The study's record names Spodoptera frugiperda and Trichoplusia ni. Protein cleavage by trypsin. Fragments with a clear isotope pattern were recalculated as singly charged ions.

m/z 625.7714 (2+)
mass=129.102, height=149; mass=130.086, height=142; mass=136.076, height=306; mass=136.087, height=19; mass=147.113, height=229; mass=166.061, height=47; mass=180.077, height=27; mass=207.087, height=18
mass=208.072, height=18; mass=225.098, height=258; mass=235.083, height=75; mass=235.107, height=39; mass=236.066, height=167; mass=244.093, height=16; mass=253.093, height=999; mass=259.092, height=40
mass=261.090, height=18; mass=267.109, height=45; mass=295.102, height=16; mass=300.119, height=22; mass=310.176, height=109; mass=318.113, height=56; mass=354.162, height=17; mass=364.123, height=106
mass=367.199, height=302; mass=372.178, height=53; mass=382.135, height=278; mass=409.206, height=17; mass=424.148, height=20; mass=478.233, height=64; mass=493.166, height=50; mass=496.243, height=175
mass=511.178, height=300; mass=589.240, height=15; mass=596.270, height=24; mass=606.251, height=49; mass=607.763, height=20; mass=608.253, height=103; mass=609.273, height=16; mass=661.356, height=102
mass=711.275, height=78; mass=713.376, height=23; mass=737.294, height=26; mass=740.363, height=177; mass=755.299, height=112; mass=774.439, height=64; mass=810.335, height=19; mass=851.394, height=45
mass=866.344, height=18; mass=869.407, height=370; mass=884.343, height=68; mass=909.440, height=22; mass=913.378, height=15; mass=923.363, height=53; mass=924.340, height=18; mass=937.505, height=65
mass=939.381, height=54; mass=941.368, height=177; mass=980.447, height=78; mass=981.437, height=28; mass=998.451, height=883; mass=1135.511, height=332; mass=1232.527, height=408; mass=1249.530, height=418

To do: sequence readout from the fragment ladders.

A precursor at m/z 625.7714 with charge 2+ means a neutral mass of 1249.528 Da.

The y series goes from the C-terminus, and its starting value is water plus a proton (19.018):
y1 147.113: +128.095 = K
y2 310.176: +163.063 = Y
y3 367.199: +57.023 = G
y4 496.243: +129.044 = E
y6 740.363: +244.120 = maybe F + P, or L/I + M; order not shown
y7 869.407: +129.044 = E
y8 998.451: +129.044 = E
y9 1135.511: +137.060 = H
Last y ion to MH+: 115.02 = D

b ions read from the N-terminal end; the starting point is a proton (1.007):
b2 253.093: +252.086 = maybe D + H; order not shown
b3 382.135: +129.042 = E
b4 511.178: +129.043 = E
b6 755.299: +244.121 = maybe F + P, or L/I + M; order not shown
b7 884.343: +129.044 = E
b8 941.368: +57.025 = G
The whole peptide (MH+ - H2O) lies 291.16 above the last b ion, matching maybe K + Y; order not shown

Sequence with mass gaps: DHEE(244.121 Da)EGYK.

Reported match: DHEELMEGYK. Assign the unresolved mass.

Gap 244.121 -> LM (244.125)
The whole peptide comes to 1249.529 Da, against 1249.528 measured.

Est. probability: 99%
Labelled peaks: y1-H2O at 129.10, y1-NH3 at 130.09, imm Y at 136.08, y1 at 147.11, a2 at 225.10, b2-H2O at 235.08, b2 at 253.09, int(EE) at 259.09, int(ME) at 261.09, int(HE) at 267.11, y2 at 310.18, int(MEG) at 318.11, b3-H2O at 364.12, y3 at 367.20, int(EEL) at 372.18, b3 at 382.14, y4-H2O at 478.23, b4-H2O at 493.17, y4 at 496.24, b4 at 511.18, b5-H2O at 606.25, y5-H2O at 609.27, b6-H2O at 737.29, y6 at 740.36, b6 at 755.30, y7-H2O at 851.39, b7-H2O at 866.34, y7 at 869.41, b7 at 884.34, a8 at 913.38, b8-H2O at 923.36, b8 at 941.37, y8-H2O at 980.45, y8 at 998.45, y9 at 1135.51